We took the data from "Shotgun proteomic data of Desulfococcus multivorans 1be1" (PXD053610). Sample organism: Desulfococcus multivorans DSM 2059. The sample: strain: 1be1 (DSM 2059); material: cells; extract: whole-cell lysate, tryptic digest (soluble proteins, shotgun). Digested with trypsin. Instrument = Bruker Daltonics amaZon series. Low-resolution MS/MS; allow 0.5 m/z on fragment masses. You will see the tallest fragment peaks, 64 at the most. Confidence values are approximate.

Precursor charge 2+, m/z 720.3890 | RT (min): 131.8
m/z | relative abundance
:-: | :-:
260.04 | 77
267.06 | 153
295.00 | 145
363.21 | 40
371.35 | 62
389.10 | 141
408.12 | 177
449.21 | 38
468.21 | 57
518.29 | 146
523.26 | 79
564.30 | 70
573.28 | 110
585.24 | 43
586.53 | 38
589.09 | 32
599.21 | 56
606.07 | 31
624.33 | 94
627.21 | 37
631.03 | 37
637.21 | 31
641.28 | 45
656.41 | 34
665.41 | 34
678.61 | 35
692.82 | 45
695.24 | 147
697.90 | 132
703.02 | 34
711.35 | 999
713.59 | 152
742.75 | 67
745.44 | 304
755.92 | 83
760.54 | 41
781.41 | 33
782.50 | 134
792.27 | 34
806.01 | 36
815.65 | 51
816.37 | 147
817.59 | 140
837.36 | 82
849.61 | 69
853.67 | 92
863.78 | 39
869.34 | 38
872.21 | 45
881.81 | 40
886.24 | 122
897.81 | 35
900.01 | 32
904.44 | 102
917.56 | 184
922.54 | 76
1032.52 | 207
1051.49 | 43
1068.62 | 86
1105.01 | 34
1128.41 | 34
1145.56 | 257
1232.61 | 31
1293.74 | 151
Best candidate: FFIDTANIEEIK, firm, 99%
Modified residues: none; Calculated monoisotopic mass: 1438.7344 Da; Intensity explained: 62%; Bonds covered: 9 of 11; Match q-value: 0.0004; Protein: Probable transaldolase (tal, S7U6Z8); Organism: Desulfococcus multivorans; Residues whose order the peaks leave open: N7-I8
Assigned peaks: 711.35 = precursor-H2O++; 745.44 = y6; 1145.56 = y10; 1032.52 = y9; 917.56 = y8; 408.12 = b3; 267.06 = a2; 1293.74 = b11; 816.37 = y7; 695.24 = b6; 518.29 = y4; 295.00 = b2; 389.10 = y3; 573.28 = y10++; 904.44 = b8-H2O; 624.33 = b5; 523.26 = b4; 260.04 = y2; 922.54 = b8; 371.35 = y3-H2O; 1051.49 = b9; 792.27 = b7-NH3; 781.41 = a7